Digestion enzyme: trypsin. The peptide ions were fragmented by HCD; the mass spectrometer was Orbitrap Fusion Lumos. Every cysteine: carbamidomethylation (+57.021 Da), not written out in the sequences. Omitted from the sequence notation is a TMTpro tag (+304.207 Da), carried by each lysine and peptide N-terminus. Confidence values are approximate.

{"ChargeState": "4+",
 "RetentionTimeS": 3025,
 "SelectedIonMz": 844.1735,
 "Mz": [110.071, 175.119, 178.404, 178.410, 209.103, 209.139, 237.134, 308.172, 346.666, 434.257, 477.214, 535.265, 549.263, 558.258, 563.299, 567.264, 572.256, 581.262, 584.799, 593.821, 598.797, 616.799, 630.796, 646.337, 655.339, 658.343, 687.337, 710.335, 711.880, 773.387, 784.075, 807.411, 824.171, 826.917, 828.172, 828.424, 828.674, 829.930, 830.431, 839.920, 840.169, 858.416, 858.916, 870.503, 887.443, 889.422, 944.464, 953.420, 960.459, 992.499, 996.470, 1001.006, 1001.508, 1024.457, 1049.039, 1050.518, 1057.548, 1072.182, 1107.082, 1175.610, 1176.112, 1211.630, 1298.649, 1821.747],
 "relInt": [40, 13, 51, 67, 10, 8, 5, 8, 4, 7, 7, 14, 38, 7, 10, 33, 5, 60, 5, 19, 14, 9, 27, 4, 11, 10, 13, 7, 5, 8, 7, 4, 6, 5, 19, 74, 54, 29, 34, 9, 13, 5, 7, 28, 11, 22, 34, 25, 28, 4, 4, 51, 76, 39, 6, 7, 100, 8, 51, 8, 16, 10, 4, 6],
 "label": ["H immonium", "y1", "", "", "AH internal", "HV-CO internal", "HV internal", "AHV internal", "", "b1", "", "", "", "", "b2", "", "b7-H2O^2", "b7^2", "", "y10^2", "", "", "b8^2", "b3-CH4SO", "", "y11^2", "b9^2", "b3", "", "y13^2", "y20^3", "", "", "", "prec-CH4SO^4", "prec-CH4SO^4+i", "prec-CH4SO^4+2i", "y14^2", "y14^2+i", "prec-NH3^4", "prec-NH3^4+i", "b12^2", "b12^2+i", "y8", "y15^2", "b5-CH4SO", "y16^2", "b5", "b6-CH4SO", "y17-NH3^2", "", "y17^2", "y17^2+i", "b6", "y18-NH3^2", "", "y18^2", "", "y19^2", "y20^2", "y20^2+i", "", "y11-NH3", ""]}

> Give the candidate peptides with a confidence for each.
1. EEM(+15.99)QDAHVILNDITEECRPPSSLITR (confidence 0.99)

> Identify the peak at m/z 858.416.
The peak at m/z 858.416 is the ion b12^2, which here means the first 12 residues (EEMQDAHVILND), charge 2+.

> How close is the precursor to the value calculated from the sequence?
The m/z should be 844.1726 in theory, so the error is +1.0 ppm.

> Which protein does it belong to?
Integrin-linked kinase-associated serine/threonine phosphatase 2C (ILKAP, Q9H0C8), residues 119 to 144.

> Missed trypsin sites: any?
Zero.